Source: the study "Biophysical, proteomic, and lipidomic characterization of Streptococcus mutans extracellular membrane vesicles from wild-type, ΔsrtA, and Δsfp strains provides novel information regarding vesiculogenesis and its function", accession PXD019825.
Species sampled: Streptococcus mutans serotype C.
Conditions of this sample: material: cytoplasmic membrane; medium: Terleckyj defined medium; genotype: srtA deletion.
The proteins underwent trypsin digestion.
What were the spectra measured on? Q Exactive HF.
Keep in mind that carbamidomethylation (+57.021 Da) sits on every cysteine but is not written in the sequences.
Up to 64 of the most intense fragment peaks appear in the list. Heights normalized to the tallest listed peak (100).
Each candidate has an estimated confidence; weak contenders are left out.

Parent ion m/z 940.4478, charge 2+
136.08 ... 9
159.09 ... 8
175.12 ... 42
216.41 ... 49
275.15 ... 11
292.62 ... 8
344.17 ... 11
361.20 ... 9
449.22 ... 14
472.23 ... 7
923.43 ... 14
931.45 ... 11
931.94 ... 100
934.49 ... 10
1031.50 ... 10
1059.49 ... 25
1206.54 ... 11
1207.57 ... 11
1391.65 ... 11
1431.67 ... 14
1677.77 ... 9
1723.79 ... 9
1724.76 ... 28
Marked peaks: y1 +R (175.12), y2 +W (361.20), y7 (934.49), y11 (1431.67), y13 +YE (1723.79), b3 +RYE (449.22), b8 (1059.49), b9 +F (1206.54), b11 +GQ (1391.65), y2-NH3 (344.17), y3-NH3 (472.23), a8 (1031.50), precursor-H2O^2 (931.45), precursor-NH3^2 (931.94), imm. Y (136.08), imm. W (159.09)
Best hit: RYENGYYLFGQQWR, almost certain
Calculated monoisotopic mass: 1878.8802 Da; Backbone bonds with an ion: 8 of 13; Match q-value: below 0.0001; Measured neutral mass: 1878.881 Da; Order not fixed by the main ion series: Y2-E3, N4-Y7, G10-Q11